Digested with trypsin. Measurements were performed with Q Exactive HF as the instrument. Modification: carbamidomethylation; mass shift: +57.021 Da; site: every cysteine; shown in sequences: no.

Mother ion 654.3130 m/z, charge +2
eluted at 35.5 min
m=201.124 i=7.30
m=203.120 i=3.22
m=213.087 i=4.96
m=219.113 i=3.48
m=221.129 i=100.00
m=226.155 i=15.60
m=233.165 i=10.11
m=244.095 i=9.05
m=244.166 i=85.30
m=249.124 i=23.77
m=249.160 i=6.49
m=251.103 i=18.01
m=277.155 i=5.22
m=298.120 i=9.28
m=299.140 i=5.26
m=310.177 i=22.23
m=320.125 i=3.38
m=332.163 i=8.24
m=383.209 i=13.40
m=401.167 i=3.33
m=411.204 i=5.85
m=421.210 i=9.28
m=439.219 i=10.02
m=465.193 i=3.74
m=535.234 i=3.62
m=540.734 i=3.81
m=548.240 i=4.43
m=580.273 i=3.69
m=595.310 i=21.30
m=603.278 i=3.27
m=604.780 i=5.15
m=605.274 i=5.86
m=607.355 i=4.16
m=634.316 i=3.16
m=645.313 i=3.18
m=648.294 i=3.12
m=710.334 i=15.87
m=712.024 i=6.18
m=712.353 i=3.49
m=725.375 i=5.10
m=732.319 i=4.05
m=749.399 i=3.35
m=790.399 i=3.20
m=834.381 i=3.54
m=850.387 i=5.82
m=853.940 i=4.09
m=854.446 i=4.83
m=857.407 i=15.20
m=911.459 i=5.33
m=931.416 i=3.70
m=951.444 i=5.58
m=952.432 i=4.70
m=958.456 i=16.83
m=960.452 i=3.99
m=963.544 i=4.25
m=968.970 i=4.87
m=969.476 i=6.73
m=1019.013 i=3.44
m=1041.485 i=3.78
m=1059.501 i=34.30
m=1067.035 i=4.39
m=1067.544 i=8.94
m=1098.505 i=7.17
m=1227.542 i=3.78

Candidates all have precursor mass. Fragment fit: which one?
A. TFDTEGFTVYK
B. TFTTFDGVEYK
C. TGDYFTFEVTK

The answer is TFTTFDGVEYK, option B.

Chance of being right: 99%
Fragment annotation: 221.129 is a2, 1059.501 is y9, 249.124 is b2, 310.177 is y2, 595.310 is y5, 958.456 is y8, 710.334 is y6, 857.407 is y7, 439.219 is y3, 421.210 is y3-18, 332.163 is b3-18, 1041.485 is y9-18, 580.273 is b5-18, 320.125 is internal-FDG, 401.167 is internal-DGVE, 645.313 is p-18^2+